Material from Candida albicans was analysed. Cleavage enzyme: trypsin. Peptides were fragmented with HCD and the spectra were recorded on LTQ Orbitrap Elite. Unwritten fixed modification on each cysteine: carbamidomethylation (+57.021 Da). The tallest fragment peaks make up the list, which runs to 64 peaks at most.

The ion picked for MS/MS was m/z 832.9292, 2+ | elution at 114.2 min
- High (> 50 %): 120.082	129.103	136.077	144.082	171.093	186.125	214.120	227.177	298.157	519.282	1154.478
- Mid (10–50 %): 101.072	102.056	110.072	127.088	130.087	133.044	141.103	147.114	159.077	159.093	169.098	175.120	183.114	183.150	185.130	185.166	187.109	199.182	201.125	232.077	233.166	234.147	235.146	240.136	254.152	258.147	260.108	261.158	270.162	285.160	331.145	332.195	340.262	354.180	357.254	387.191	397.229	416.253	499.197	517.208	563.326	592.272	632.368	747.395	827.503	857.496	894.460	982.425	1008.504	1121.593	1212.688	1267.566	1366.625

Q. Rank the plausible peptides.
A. NVACVLNFDLPTSSK
Estimated probability: 0.90
Other contenders: n/a

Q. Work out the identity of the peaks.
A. y1 (147.11) | y2 (234.15) | y5 (519.28) | y6 (632.37) | y7 (747.40) | y8 (894.46) | y9 (1008.50) | y10 (1121.59) | b2 (214.12) | b3 (285.16) | y1-18 (129.10) | y1-17 (130.09) | a2 (186.13) | internal VAC (331.15) | Imm-F (120.08) | Imm-C(cam) (133.04)

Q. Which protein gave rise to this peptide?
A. ATP-dependent RNA helicase DBP9 (DBP9, Q5A4P9), residues 373 to 387.

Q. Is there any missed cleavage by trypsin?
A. Zero missed sites.